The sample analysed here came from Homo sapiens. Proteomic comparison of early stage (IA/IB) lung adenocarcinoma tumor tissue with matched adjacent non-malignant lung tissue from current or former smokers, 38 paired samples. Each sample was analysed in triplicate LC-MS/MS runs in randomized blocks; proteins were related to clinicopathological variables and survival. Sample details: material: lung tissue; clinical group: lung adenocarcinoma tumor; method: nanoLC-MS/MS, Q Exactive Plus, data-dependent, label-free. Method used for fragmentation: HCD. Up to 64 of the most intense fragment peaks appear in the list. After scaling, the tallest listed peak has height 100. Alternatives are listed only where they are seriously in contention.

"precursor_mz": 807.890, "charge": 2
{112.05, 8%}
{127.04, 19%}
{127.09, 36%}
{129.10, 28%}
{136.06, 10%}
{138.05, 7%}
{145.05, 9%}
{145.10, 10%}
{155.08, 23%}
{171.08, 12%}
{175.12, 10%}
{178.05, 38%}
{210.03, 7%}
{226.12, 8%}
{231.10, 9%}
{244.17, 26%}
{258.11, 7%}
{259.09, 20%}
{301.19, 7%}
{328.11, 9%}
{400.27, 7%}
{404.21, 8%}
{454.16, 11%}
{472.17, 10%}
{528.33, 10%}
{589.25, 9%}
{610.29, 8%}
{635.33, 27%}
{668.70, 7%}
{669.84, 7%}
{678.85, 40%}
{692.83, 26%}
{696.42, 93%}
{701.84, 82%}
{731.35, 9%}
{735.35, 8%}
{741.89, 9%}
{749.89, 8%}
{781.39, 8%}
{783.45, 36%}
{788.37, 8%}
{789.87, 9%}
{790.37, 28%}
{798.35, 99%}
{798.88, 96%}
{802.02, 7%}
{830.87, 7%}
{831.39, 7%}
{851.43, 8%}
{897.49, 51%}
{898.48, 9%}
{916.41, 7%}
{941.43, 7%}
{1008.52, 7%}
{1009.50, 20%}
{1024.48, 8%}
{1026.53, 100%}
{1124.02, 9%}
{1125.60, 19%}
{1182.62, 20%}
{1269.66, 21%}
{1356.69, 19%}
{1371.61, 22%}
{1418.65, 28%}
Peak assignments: 244.17: y2 +PK, 400.27: y3 +R, 528.33: y5 +GA, 696.42: y7 +PA, 783.45: y8 +S, 897.49: y9 +N, 1026.53: y10 +E, 1125.60: y11 +V, 1182.62: y12 +G, 1269.66: y13 +S, 635.33: y13^2, 1356.69: y14 +S, 678.85: y14^2, 259.09: b2 +EE, 589.25: b6, 1371.61: b14, 129.10: y1-H2O, 1008.52: y10-H2O, 1009.50: y10-NH3, 669.84: y14-H2O^2, 328.11: b3-H2O, 472.17: b5-H2O, 231.10: a2, 798.88: precursor-H2O^2, 226.12: int(PAG)
Proposed sequence: EESSGVENSPAGARPK [high]
Mods: none; Chemical formula: C65H107N21O27; Share of listed intensity explained: 53%; Order not fixed by the main ion series: P10-A11, G12-A13, P15-K16